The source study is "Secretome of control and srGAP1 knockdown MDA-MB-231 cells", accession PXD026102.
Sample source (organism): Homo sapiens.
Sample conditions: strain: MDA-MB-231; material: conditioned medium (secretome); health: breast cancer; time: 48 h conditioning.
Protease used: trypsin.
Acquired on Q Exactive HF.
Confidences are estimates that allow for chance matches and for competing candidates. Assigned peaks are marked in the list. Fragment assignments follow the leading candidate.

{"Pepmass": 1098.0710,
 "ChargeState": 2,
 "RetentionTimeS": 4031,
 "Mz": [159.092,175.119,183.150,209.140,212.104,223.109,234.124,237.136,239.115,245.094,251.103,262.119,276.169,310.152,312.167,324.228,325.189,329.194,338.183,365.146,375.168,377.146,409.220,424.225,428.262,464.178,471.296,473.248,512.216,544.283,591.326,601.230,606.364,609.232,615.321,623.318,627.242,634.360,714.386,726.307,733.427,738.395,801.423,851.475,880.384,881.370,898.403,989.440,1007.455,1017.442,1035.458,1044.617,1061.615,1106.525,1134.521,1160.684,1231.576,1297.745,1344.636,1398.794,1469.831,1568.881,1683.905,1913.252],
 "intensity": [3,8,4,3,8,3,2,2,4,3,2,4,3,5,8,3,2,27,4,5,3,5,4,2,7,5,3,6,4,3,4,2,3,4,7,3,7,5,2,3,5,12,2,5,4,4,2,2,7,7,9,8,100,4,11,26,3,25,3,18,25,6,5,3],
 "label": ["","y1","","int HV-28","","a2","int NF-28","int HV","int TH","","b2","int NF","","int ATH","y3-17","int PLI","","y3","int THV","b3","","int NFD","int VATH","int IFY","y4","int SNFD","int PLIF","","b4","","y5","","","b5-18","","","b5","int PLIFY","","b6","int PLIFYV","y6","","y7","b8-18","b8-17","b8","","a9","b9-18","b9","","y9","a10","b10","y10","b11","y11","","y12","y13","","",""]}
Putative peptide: YSNFDVATHVPLIFYVPGR
P(correct): 99%
Molecular formula: C105H151N25O27; Monoisotopic mass: 2194.1211 Da; Cleavages seen: 16 of 18; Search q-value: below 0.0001; Protein match: Iduronate 2-sulfatase (IDS, P22304); Protein positions: 348-366; Organism: Homo sapiens